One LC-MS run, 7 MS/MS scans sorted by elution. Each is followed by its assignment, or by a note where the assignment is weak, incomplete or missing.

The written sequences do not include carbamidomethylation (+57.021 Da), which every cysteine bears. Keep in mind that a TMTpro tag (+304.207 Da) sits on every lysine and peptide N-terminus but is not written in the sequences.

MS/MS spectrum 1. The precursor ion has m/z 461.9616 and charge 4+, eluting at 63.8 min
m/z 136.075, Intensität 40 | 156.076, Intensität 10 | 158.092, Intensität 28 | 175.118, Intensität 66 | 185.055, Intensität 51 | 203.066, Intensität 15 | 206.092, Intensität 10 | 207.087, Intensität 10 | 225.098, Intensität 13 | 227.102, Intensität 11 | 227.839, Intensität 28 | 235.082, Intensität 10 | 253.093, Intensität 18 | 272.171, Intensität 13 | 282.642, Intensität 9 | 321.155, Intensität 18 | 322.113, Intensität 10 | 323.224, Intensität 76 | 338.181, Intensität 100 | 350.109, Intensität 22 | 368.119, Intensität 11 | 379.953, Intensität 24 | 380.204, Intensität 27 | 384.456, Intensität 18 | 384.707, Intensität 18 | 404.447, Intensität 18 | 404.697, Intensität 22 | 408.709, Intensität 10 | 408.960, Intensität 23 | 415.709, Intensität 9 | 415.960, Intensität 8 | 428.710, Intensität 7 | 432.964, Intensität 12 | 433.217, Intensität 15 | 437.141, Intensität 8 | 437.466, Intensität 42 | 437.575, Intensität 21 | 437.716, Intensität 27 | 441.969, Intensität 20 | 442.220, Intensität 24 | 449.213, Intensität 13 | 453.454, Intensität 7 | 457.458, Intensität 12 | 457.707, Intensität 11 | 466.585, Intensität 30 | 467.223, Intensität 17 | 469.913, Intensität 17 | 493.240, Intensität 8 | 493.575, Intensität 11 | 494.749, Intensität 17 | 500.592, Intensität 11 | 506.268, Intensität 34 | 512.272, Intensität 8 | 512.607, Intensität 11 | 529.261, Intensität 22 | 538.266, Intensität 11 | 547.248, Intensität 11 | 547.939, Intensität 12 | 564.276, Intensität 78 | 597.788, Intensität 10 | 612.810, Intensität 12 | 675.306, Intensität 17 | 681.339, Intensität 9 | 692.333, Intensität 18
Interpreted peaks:
338.181: y2
564.276: y4
175.118: y1
437.466: precursor-H3PO4++++
136.075: imm(Y)
158.092: y1-NH3
437.716: precursor-H3PO4++++ iso1
692.333: y5
321.155: y2-NH3
675.306: y5-NH3
467.223: y3
494.749: y8-H3PO4++
449.213: y3-H2O
457.458: precursor-H2O++++
547.248: y4-NH3
538.266: y9-H3PO4++
457.707: precursor-NH3++++
282.642: y4++
Proposed sequence: DDHSAS[+79.9663]RQPEYR, tentative, 55%; or DDHS[+79.9663]ASRQPEYR, tentative, 45%
Same sequence; the site is what is uncertain.
Protein match: Periphilin-1 (PPHLN1, Q8NEY8)
Residues: 89-100

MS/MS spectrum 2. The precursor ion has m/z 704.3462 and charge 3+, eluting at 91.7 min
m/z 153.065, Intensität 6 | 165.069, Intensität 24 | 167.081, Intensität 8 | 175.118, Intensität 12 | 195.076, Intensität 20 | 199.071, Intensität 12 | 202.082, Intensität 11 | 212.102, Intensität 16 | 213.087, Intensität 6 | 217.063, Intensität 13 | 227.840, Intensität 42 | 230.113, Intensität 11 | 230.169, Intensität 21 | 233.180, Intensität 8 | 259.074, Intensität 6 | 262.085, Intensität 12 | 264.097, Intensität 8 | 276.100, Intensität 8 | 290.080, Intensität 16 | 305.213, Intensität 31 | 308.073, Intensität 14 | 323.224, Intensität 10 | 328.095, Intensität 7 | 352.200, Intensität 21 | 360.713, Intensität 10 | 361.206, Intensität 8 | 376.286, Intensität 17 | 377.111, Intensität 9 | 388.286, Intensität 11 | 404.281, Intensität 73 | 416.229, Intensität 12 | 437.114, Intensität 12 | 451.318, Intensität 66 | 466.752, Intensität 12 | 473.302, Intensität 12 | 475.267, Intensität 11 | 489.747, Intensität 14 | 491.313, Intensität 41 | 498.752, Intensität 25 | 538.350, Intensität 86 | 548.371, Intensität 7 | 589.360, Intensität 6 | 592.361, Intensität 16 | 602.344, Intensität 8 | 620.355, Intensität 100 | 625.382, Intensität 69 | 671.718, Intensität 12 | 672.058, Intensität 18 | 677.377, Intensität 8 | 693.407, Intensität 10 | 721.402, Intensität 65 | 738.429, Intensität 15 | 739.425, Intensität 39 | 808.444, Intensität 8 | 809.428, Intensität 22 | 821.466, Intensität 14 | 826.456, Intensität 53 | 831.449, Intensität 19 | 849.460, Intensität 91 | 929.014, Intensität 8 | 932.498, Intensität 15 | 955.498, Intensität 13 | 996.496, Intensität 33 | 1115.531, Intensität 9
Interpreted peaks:
620.355: b3
849.460: b5
538.350: y2
404.281: b1
625.382: y3
451.318: y1
721.402: b4
826.456: y5
491.313: b2
739.425: y4
996.496: b6
305.213: whole tag
809.428: y5-NH3
831.449: b5-H2O
376.286: a1
290.080: int(CE)
212.102: int(TQ-H2O)
592.361: a3
932.498: b6-CH4SO
821.466: a5
308.073: int(M[+15.9949]C)
955.498: y6
473.302: b2-H2O
262.085: int(CE-CO)
437.114: int(M[+15.9949]CE)
230.113: int(TQ)
202.082: int(SN)
693.407: a4
377.111: int(CES)
1115.531: y7
276.100: int(QM[+15.9949])
602.344: b3-H2O
808.444: y5-H2O
Proposed sequence: VSETQM[+15.9949]CESNSSK, firm, 99%
Chemical formula: C72[13C]14H145N19[15N]4O33S2
Protein match: G patch domain-containing protein 8 (GPATCH8, Q9UKJ3)
Residues: 502-514

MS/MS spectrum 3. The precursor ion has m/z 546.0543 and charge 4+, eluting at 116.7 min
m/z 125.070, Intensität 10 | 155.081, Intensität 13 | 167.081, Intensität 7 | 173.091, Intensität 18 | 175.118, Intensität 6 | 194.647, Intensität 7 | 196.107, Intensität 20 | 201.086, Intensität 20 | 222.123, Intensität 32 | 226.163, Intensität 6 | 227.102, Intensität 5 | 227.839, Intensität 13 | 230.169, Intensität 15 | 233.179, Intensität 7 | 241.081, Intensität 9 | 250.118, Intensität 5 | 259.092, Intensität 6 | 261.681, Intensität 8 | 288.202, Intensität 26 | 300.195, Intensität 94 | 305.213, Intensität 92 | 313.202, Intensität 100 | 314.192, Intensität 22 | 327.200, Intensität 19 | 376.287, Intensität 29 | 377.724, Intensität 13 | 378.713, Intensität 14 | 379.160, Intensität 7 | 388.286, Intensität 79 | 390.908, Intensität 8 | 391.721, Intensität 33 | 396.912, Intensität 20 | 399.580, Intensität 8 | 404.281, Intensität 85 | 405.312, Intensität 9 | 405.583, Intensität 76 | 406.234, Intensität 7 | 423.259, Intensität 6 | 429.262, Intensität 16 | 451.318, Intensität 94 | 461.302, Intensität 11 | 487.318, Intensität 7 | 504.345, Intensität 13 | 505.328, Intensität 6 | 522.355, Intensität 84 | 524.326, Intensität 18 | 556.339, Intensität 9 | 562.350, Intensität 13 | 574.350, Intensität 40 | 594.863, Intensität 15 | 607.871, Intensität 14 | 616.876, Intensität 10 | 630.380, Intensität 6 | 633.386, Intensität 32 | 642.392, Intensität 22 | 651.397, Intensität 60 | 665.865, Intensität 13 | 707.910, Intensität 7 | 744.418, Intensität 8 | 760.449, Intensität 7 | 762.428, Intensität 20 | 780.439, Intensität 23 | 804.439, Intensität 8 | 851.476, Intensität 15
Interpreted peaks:
451.318: y1
305.213: whole tag
404.281: b1
522.355: y2
651.397: y3
574.350: b3-H3PO4
633.386: y3-H2O
376.287: a1
780.439: y4
642.392: y6++
762.428: y4-H2O
851.476: y5
665.865: b6++
504.345: y2-H2O
616.876: b6-H3PO4++
261.681: y2++
487.318: b2-H2O
505.328: b2
226.163: y1++
Proposed sequence: VTS[+79.9663]PEKAEEAK, firm, 98%
Chemical formula: C74[13C]21H161N16[15N]6O32P
Protein match: cAMP-regulated phosphoprotein 19 (ARPP19, P56211)
Residues: 21-31

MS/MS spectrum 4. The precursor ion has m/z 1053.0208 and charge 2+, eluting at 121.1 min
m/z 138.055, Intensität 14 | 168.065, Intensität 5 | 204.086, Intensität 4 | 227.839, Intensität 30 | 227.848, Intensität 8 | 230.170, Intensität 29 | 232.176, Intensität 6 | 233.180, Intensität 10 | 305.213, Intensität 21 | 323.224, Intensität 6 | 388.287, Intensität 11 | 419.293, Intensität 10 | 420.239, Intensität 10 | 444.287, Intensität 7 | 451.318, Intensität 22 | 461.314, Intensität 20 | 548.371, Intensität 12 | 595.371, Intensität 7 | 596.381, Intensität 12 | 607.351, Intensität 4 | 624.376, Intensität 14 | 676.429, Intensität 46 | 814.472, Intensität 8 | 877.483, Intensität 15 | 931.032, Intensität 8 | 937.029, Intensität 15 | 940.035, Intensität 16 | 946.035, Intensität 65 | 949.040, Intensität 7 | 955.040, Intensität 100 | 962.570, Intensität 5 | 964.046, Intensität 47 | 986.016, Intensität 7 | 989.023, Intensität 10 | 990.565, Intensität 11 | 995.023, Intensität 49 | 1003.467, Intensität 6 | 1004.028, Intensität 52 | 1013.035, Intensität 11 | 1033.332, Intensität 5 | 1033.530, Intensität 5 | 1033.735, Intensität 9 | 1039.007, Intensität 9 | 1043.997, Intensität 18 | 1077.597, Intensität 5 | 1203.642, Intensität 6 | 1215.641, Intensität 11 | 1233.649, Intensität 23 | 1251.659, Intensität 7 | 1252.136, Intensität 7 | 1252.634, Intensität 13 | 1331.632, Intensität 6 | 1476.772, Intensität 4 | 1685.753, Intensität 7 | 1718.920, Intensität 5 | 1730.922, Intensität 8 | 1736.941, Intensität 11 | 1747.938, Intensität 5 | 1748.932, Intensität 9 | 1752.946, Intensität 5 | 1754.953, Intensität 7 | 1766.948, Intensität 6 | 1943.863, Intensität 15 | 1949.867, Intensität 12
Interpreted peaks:
1004.028: precursor-H3PO4++
676.429: y3
451.318: y1
305.213: whole tag
461.314: b1
1043.997: precursor-H2O++
877.483: b5-H3PO4
624.376: b2
596.381: a2
990.565: b6-H3PO4
1331.632: b9-H3PO4
1077.597: b7-H3PO4
607.351: b2-NH3
Proposed sequence: RYPSS[+79.9663]ISSS[+79.9663]PQK, tentative, 40%; or RYPS[+79.9663]SISSS[+79.9663]PQK, speculative, 20%; or RYPSSIS[+79.9663]SS[+79.9663]PQK, speculative, 15%; or RYPSSISS[+79.9663]S[+79.9663]PQK, speculative, 10%
Same sequence; the site is what is uncertain.
Protein match: Ubiquitin-associated protein 2-like (UBAP2L, Q14157)
Residues: 601-612

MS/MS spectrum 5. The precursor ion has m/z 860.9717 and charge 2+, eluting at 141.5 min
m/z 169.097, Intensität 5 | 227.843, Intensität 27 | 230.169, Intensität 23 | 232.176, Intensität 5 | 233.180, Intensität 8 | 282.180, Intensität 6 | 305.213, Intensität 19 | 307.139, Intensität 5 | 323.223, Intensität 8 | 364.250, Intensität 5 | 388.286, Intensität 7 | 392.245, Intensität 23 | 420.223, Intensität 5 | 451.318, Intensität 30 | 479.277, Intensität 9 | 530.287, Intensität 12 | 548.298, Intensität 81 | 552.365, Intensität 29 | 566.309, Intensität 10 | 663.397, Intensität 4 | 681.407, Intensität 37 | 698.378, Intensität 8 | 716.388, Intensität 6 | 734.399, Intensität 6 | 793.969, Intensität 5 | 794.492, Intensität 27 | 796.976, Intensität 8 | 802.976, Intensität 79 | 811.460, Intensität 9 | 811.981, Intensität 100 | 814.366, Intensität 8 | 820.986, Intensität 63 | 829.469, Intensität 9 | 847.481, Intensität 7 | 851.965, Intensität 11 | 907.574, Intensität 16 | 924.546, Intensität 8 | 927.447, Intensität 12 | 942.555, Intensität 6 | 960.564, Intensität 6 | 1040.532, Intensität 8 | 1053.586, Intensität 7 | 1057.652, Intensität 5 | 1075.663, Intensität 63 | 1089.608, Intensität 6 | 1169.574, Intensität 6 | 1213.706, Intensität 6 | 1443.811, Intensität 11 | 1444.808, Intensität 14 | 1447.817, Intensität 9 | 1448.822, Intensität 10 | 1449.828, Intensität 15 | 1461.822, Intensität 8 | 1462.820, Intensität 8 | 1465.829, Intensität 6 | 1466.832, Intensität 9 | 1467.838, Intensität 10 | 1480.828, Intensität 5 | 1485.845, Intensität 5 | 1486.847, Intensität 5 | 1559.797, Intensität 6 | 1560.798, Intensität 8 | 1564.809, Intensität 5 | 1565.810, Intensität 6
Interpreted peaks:
811.981: precursor-H3PO4++
548.298: b3-H3PO4
1075.663: y7
681.407: y3
451.318: y1
552.365: y2
794.492: y4
392.245: b1
305.213: whole tag
907.574: y5
927.447: b6
851.965: precursor-H2O++
479.277: b2
829.469: b6-H3PO4
814.366: b5
1040.532: b7
716.388: b5-H3PO4
282.180: int(PAL)
942.555: b7-H3PO4
1169.574: b8
1057.652: y7-H2O
364.250: a1
169.097: int(PA)
663.397: y3-H2O
Proposed sequence: SSS[+79.9663]PALIETK, firm, 99%
Chemical formula: C60[13C]14H128N13[15N]4O26P
Protein match: Adenylate cyclase type 3 (ADCY3, O60266)
Residues: 523-532

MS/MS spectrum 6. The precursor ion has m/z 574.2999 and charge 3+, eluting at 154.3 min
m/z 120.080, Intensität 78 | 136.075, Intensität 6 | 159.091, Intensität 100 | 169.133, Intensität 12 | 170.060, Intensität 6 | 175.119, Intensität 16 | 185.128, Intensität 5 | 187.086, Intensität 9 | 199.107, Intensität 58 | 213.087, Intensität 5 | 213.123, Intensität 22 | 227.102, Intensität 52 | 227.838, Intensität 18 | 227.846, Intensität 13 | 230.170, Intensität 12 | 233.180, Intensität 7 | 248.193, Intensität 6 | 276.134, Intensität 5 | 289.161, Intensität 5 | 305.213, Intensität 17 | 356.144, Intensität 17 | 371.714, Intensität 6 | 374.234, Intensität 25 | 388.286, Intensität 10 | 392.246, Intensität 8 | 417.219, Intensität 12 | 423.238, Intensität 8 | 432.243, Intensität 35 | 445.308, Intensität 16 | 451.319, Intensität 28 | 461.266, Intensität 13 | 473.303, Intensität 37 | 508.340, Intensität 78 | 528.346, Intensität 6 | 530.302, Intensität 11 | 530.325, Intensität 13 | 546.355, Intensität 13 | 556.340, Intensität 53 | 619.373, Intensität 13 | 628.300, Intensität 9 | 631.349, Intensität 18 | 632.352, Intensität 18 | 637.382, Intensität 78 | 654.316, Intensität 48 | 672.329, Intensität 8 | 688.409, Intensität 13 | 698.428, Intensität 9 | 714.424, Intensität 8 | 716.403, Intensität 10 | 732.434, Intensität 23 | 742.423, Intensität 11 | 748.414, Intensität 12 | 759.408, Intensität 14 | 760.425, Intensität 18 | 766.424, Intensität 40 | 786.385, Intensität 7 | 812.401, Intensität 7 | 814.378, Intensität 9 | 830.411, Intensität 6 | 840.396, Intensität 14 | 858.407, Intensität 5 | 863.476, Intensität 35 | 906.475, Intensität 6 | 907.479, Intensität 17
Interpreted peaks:
159.091: imm(W)
637.382: y3
508.340: y2
199.107: int(PE-CO)
227.102: int(PE)
654.316: b3-H2O
766.424: y4
473.303: b2-H3PO4
432.243: y5++
863.476: y5
451.319: y1
760.425: b4-H3PO4
356.144: int(PEE)
305.213: whole tag
840.396: b4-H2O
619.373: y3-H2O
748.414: y4-H2O
672.329: b3
423.238: y5-H2O++
830.411: a4
858.407: b4
Proposed sequence: S[+79.9663]VTWPEEGK, firm, 98%
Chemical formula: C62[13C]14H120N13[15N]4O25P
Protein match: Serine/threonine-protein phosphatase 1 regulatory subunit 10 (PPP1R10, Q96QC0)
Residues: 398-406

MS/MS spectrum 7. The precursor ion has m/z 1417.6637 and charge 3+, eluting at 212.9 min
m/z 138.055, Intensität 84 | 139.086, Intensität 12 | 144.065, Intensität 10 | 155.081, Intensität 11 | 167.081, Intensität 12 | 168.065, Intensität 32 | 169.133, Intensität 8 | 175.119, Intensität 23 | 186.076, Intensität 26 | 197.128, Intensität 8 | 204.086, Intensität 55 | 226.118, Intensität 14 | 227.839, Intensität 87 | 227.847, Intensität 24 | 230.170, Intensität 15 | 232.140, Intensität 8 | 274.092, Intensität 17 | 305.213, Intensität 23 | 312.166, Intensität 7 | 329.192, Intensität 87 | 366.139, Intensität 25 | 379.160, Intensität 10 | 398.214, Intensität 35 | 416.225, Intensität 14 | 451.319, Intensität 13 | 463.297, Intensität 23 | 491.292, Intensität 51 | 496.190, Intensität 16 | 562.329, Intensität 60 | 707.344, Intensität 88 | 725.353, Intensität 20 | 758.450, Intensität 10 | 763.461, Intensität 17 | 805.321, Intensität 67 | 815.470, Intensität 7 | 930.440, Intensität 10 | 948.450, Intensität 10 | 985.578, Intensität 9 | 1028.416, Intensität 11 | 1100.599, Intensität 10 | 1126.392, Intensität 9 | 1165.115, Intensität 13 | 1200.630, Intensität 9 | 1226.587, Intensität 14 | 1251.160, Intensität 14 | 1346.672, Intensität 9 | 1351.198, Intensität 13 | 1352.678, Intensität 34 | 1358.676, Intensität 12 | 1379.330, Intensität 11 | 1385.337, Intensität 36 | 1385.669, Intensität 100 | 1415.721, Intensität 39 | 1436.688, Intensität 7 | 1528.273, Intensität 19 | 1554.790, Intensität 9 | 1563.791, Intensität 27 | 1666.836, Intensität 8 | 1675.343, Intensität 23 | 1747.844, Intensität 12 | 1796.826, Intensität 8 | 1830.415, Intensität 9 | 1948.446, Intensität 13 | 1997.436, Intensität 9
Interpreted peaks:
707.344: y7-H3PO4
329.192: y3
805.321: y7
562.329: b2
491.292: b1
398.214: y4-H3PO4
305.213: whole tag
175.119: y1
463.297: a1
496.190: y4
226.118: int(PGA)
1028.416: y10-H3PO4
758.450: b4
1126.392: y10
985.578: b7
1554.790: b29-NH3++
232.140: y2
815.470: b5
312.166: y3-NH3
Proposed sequence: WAPVGAVAEARPGATAFLEEATAEEPGAAPGS[+79.9663]PPDS[+79.9663]PGR, good, 85%
Chemical formula: C174[13C]7H279N47[15N]2O65P2
Protein match: RUN domain-containing protein 1 (RUNDC1, Q96C34)
Residues: 40-78

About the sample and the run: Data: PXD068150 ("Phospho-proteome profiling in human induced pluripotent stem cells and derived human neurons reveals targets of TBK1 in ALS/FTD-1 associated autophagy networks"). Sample organism: Homo sapiens. Cell pellets lysed in guanidine HCl, reduced, alkylated, LysC/trypsin digested, TMTpro 18-plex labelled and pooled; TiO2 phosphopeptide enrichment with flow-through kept; high-pH reversed-phase fractionation; Orbitrap LC-MS/MS with HCD MS2. Conditions of this sample: method: TMTpro 18-plex, Orbitrap HCD MS2. Proteins were cut into peptides with trypsin. Ion dissociation was performed by HCD.